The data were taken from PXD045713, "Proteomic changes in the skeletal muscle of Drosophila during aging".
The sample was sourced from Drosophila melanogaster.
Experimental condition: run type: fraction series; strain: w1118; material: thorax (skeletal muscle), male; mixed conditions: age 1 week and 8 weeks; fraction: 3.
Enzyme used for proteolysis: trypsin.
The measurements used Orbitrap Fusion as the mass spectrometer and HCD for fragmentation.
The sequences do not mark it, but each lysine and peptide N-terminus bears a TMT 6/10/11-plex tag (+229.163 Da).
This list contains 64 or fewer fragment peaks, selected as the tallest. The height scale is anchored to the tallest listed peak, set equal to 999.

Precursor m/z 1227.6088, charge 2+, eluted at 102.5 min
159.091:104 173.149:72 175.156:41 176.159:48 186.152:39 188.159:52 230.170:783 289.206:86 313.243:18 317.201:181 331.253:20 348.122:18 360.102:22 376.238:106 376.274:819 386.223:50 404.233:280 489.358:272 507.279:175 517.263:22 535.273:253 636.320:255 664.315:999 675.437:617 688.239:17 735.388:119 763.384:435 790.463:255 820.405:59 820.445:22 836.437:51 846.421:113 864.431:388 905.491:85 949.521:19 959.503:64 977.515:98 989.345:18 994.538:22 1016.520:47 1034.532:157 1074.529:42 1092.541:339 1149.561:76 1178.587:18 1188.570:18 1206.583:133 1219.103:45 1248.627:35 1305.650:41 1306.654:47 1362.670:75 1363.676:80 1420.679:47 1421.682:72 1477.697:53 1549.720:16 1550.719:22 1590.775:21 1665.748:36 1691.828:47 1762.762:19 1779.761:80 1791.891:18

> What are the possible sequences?
SSMEVTLDNVDEDDWIK (prob. 0.99)

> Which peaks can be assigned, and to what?
376.274 is y1 | 489.358 is y2 | 675.437 is y3 | 790.463 is y4 | 905.491 is y5 | 1034.532 is y6 | 1149.561 is y7 | 1248.627 is y8 | 1362.670 is y9 | 1477.697 is y10 | 1590.775 is y11 | 1691.828 is y12 | 846.421 is y12++ | 317.201 is b1 | 404.233 is b2 | 535.273 is b3 | 664.315 is b4 | 763.384 is b5 | 864.431 is b6 | 977.515 is b7 | 1092.541 is b8 | 1206.583 is b9 | 1305.650 is b10 | 1420.679 is b11 | 1549.720 is b12 | 1779.761 is b14 | 1016.520 is y6-H2O | 386.223 is b2-H2O | 517.263 is b3-H2O | 959.503 is b7-H2O | 1074.529 is b8-H2O | 1188.570 is b9-H2O | 1762.762 is b14-NH3 | 289.206 is a1 | 376.238 is a2 | 507.279 is a3 | 636.320 is a4 | 735.388 is a5 | 836.437 is a6 | 949.521 is a7 | 1178.587 is a9 | 1219.103 is parent-NH3++ | 348.122 is internal SME | 360.102 is internal DED | 159.091 is imm(W) | 230.170 is whole tag | 1306.654 is b10 isotope | 1363.676 is y9 isotope | 1421.682 is b11 isotope | 1550.719 is b12 isotope

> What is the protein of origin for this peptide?
Puromycin-sensitive aminopeptidase (Psa-RC, E8NH92), residues 727 to 743 (shared; other genes: 3).

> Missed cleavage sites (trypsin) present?
No site was missed.

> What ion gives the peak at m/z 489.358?
The peak at m/z 489.358 is assigned to y2, which represents the last 2 residues (IK), charge 1+.